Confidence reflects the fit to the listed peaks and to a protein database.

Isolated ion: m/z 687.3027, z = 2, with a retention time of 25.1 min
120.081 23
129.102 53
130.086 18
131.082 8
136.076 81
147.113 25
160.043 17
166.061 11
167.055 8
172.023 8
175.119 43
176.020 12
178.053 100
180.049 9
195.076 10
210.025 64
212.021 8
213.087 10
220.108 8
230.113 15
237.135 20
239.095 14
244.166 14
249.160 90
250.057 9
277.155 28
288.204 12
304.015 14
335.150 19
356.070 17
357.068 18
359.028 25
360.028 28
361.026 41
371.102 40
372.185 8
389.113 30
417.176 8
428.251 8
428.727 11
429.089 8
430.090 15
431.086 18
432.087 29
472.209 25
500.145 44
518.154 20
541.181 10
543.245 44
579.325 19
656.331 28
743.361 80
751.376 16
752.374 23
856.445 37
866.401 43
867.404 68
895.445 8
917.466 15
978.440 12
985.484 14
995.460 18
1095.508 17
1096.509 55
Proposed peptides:
- C[+39.9949]SGTELSLAHC[+57.0215]R (70%)
Marked peaks: 175.119: y1 | 335.150: y2 | 472.209: y3 | 543.245: y4 | 656.331: y5 | 743.361: y6 | 372.185: y6^2+ | 856.445: y7 | 428.727: y7^2+ | 985.484: y8 | 389.113: b4 | 518.154: b5 | 371.102: b4-H2O | 500.145: b5-H2O

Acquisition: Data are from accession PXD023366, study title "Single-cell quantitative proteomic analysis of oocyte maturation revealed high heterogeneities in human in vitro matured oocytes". Source organism: Homo sapiens. Conditions of this sample: material: oocyte (single cell); time: germinal vesicle stage; treatment: none (immature). Digestion of the proteins employed trypsin. Spectra were acquired by HCD fragmentation; the instrument was Q Exactive HF.